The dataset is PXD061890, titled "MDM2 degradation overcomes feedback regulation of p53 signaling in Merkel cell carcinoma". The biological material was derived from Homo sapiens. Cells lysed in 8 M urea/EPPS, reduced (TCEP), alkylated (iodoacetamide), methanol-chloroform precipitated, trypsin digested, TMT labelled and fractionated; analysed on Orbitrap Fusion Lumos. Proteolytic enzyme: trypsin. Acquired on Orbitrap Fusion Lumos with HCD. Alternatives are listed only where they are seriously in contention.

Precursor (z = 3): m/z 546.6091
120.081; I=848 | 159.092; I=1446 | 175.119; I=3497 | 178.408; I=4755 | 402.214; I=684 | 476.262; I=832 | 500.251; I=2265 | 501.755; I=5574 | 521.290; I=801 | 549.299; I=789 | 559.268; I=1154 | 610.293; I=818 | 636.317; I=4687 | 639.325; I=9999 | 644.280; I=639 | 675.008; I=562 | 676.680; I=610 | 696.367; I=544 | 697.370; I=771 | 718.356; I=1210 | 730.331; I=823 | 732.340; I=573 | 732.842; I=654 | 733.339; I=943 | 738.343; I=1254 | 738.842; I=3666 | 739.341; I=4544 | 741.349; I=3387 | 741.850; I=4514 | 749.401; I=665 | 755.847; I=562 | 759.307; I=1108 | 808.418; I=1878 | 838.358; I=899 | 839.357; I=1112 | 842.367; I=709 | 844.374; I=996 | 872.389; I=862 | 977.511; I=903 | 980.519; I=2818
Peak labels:
175.12: y1 +R
476.26: y4 +GPF
639.33: y5 +Y
501.76: y8²⁺ +LLD[Cation:Na]
559.27: y9²⁺ +D
521.29: b2 +[TMTpro]-SE
636.32: b3 +D
749.40: b4 +L
402.21: y3-NH3
759.31: y6-NH3
872.39: y7-NH3
120.08: immonium F
Ranked matches:
#1 [TMTpro]-SEDLLDYGPFR with a sodium ion in place of a proton (+21.982 Da) (unlocalised) (prob. 90%)
Protein: Dolichyl-diphosphooligosaccharide--protein glycosyltransferase subunit 1 (RPN1, P04843)
Protein positions: 194-204
Taxon: Homo sapiens